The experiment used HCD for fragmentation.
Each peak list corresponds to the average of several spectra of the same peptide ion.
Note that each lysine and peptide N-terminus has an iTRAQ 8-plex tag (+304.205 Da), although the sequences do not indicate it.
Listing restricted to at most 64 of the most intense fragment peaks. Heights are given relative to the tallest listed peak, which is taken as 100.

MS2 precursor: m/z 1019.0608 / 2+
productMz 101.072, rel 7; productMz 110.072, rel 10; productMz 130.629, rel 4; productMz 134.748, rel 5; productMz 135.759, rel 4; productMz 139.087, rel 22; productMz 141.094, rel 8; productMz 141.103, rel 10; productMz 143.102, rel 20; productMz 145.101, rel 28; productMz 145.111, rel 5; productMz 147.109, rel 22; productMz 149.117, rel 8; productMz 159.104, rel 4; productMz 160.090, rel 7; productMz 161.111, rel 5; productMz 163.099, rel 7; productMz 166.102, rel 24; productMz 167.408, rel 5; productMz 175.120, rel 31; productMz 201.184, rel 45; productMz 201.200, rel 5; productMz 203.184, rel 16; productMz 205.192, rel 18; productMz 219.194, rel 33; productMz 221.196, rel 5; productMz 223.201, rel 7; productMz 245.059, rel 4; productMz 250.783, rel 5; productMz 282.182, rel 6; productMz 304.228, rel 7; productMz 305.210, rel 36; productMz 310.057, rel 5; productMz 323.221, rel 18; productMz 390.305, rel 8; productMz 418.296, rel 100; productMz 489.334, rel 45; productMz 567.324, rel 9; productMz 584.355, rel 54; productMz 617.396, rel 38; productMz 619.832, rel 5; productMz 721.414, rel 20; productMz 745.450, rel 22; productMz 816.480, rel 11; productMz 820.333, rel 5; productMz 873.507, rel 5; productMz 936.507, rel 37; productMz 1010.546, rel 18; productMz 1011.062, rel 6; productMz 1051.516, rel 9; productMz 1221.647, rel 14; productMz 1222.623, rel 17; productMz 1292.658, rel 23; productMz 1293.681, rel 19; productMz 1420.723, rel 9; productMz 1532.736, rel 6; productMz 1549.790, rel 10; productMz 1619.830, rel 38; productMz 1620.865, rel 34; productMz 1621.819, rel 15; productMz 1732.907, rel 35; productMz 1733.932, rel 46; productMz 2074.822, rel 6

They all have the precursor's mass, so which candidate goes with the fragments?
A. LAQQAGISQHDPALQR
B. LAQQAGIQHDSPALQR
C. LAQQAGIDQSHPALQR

LAQQAGIDQSHPALQR, listed as C. Matching the b and y ions to the spectrum gives 14 for A, 14 for B and 16 for C.

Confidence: 99%
Assignments:
418.296	b1
584.355	y5
489.334	b2
1619.830	y15
617.396	b3
936.507	y8
305.210	cleaved tag
175.120	y1
1292.658	y12
745.450	b4
721.414	y6
1293.681	y12 iso1
1010.546	p-NH3^2
1621.819	b13
1221.647	y11
816.480	b5
110.072	H immonium
567.324	y5-NH3
1420.723	y13
1051.516	y9
390.305	a1
101.072	Q immonium
1011.062	p-NH3^2 iso1
282.182	internal-PAL
873.507	b6